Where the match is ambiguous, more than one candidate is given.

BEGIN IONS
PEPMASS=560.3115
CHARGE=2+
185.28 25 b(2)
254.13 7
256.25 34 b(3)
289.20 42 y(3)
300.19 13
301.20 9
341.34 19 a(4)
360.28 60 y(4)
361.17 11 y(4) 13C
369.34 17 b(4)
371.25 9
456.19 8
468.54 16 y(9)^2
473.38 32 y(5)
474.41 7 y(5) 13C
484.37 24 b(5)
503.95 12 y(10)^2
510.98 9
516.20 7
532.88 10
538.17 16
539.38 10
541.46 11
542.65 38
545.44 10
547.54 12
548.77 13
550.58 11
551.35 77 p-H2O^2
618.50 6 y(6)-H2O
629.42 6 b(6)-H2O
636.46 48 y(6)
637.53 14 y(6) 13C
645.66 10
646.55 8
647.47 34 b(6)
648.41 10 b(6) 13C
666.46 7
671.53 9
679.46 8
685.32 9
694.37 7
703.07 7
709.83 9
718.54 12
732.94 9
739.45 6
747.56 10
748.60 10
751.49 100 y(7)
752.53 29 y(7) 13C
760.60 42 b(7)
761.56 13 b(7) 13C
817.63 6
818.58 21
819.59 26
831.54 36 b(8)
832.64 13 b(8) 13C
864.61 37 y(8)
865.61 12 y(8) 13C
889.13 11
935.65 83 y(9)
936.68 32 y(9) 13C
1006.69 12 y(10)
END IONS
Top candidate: IAALDYLAGGR
Match confidence: 99%
Competing matches: none in contention
PTMs: none | Molecular formula: C50H82N14O15 | Calculated monoisotopic mass: 1118.6084 Da | Mass error: +0.0 ppm | Intensity explained: 71% | Specificity: one end was not made by the enzyme | Order not shown by the fragments: G9-R11

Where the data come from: The protease used was trypsin. Expect fragment mass errors of up to 0.5 m/z.